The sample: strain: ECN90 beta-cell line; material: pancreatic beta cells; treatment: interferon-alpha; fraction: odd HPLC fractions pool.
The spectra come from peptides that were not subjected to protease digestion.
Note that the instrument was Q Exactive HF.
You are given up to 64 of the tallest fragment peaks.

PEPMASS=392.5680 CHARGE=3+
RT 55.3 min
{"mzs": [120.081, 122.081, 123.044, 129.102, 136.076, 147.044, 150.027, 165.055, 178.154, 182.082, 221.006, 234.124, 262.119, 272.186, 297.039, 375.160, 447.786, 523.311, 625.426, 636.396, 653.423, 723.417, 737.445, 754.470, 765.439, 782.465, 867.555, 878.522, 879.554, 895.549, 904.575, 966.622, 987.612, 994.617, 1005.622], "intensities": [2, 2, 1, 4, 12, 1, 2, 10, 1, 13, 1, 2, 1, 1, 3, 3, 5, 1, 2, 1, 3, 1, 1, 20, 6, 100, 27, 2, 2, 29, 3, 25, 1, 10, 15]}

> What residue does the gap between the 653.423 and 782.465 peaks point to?
The match is glutamate (E): gap 129.042, residue mass 129.043.

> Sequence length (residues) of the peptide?
Number of residues: 9.

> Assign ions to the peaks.
ion	m/z
y_1	182.082
b_5	653.423
b_6	782.465
b_7	895.549
b_8	994.617
b_4-NH3	523.311
b_5-NH3	636.396
b_6-NH3	765.439
b_7-NH3	878.522
a_5	625.426
a_6	754.470
a_7	867.555
a_8	966.622
imm. Y	136.076

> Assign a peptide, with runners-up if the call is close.
RNRILEIVY (confidence 99%)

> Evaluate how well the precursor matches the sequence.
Error -0.1 ppm vs. calculated m/z 392.5680.

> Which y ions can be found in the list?
y1.

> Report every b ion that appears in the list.
b5, b6, b7 and b8.